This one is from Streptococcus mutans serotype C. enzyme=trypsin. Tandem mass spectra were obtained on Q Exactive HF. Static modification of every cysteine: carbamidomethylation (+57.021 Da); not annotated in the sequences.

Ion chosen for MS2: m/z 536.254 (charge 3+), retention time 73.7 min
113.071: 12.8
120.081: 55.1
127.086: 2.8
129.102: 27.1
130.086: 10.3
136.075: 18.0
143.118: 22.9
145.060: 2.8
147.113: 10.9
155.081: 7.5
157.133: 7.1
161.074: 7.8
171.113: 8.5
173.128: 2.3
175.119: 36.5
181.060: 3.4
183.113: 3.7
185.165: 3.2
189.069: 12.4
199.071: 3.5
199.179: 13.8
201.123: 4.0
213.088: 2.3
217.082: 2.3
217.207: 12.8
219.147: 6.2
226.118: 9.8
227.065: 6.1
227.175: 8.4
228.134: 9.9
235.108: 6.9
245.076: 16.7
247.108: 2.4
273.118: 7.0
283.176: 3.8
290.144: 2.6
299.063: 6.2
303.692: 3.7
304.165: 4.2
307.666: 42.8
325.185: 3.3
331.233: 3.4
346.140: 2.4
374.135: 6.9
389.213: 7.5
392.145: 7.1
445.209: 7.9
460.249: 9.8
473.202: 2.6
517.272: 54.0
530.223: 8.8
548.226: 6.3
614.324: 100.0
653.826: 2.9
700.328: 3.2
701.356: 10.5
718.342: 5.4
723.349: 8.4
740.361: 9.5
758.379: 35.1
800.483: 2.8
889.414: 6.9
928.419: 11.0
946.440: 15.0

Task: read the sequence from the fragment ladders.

Taking the precursor at m/z 536.254 with its charge of 3+, we get a neutral mass of 1605.740 Da.

Reading from the C-terminal end, the y series starts at water plus a proton (19.018):
y1 175.119: +156.101 = R
y2 290.144: +115.025 = D
y3 389.213: +99.069 = V
y4 460.249: +71.036 = A
y5 517.272: +57.023 = G
y6 614.324: +97.052 = P
y7 701.356: +87.032 = S
y8 758.379: +57.023 = G
y9 889.414: +131.035 = M
y10 946.440: +57.026 = G
Subtract the last y ion from the whole peptide (MH+): 660.31 = unidentified residues

b ions read from the N-terminal end; the starting point is a proton (1.007):
b2 245.076: +244.069 = a gap consistent with D + E, or M(+15.99) + P
b3 392.145: +147.069 = F
b5 548.226: +156.081 = a gap consistent with G + V
b7 718.342: +170.116 = a gap consistent with A + V, or G + L/I

Between the cleavages of b 548.226 and y 946.440, by the precursor mass: 113.09 = L/I

That gives [244.069 Da]F[156.081 Da]LGMGSPGAVDR; these steps do not settle the rest. L = Leu or Ile.

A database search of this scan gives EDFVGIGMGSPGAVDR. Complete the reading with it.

- ED: calculated 244.070, observed 244.069
- VG: calculated 156.090, observed 156.081
Calculated mass 1605.746 Da; observed 1605.740 Da.

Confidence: 99%
Ions assigned: y6 614.324; imm. F 120.081; y5 517.272; y6++ 307.666; y1 175.119; y8 758.379; int. GI-CO 143.118; b2 245.076; y10 946.440; int. GM 189.069; y10-H2O 928.419; y7 701.356; int. GIG 228.134; int. PGA 226.118; y4 460.249; y8-H2O 740.361; b5-H2O 530.223; int. GI 171.113; y9++ 445.209; int. GM-CO 161.074; int. PG 155.081; y3 389.213; b3 392.145; y2-NH3 273.118; b3-H2O 374.135; y9 889.414; b5 548.226; b2-H2O 227.065; b7 718.342; int. FVG 304.165; int. PGAV 325.185; b7-H2O 700.328; int. GS 145.060; int. PG-CO 127.086; b4-H2O 473.202; y2 290.144; a2 217.082